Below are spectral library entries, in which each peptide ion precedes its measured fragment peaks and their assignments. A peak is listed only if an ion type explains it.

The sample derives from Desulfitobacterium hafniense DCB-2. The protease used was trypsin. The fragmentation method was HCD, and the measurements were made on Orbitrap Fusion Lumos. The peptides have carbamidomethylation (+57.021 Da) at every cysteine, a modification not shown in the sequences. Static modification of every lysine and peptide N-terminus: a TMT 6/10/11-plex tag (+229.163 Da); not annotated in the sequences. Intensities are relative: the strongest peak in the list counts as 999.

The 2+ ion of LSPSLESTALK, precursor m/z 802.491
230.171: 999 tag ion
315.262: 172 a1
343.256: 286 b1
376.278: 273 y1
430.289: 233 b2
489.363: 143 y2
614.376: 100 b4
748.481: 157 y5
856.500: 86 b6
877.523: 119 y6
1044.581: 81 b8
1077.638: 59 y8
1115.624: 85 b9
1174.697: 162 y9
1261.724: 137 y10
Probability: 0.99

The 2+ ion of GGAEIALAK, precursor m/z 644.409
230.171: 999 tag ion
376.278: 291 y1
447.315: 67 y2
544.297: 213 b4
560.400: 93 y3
629.384: 78 a5
657.381: 80 b5
728.420: 142 b6
841.506: 85 b7
912.538: 81 b8
Probability: 0.98